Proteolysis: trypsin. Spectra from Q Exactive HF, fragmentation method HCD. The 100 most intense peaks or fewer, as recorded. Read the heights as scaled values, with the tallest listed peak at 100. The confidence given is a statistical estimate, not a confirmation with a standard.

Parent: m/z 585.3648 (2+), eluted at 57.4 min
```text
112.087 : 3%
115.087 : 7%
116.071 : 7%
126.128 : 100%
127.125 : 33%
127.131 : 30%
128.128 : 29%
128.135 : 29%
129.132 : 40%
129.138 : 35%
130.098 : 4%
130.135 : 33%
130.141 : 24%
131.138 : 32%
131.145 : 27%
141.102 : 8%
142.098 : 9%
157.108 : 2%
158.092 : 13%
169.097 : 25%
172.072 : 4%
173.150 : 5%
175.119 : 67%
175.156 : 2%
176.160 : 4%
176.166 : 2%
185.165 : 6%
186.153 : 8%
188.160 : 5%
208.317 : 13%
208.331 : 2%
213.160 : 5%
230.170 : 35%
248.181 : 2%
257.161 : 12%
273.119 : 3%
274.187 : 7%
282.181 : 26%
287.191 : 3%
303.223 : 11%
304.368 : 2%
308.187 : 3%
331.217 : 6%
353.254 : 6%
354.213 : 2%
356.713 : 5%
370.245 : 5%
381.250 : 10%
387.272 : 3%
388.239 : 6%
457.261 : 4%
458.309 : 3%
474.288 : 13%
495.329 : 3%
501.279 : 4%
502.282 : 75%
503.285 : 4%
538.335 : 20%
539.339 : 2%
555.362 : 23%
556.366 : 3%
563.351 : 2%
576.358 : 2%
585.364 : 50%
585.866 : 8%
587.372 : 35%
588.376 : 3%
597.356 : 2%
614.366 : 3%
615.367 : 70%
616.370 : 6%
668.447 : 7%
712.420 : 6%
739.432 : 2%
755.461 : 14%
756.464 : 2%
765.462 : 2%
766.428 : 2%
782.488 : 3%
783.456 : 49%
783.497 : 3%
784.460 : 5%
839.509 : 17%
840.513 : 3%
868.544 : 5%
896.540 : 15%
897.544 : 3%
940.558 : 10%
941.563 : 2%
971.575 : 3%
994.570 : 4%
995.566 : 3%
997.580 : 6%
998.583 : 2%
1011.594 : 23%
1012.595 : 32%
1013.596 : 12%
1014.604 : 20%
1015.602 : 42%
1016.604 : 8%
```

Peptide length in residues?
Peptide length = 9 residues.

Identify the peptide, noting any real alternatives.
(tmt)-TGNIPALVR (high, 99%)

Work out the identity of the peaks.
112.09	immonium R-NH3
126.13	tag reporter
127.13	tag reporter
127.13	tag reporter
128.13	tag reporter
128.14	tag reporter
129.13	tag reporter
129.14	tag reporter
130.14	tag reporter
130.14	tag reporter
131.14	tag reporter
131.15	tag reporter
141.10	internal-PA-CO
157.11	y1-H2O
158.09	y1-NH3
169.10	internal-PA
172.07	internal-GN
175.12	y1
185.17	internal-LV-CO
213.16	internal-LV
230.17	cleaved tag
257.16	y2-NH3
274.19	y2
282.18	internal-IPA
303.22	a1
331.22	b1
370.25	y3-NH3
381.25	internal-PALV
387.27	y3
388.24	b2
458.31	y4
474.29	a3
502.28	b3
503.29	b3 13C
538.34	y5-NH3
539.34	y5-NH3 13C
555.36	y5
556.37	y5 13C
576.36	precursor-H2O++
585.36	precursor++
585.87	precursor++ 13C
587.37	a4
588.38	a4 13C
597.36	b4-H2O
615.37	b4
616.37	b4 13C
668.45	y6
712.42	b5
755.46	a6
756.46	a6 13C
765.46	y7-NH3
766.43	b6-NH3
782.49	y7
783.46	b6
783.50	y7 13C
784.46	b6 13C
839.51	y8
840.51	y8 13C
868.54	a7
896.54	b7
897.54	b7 13C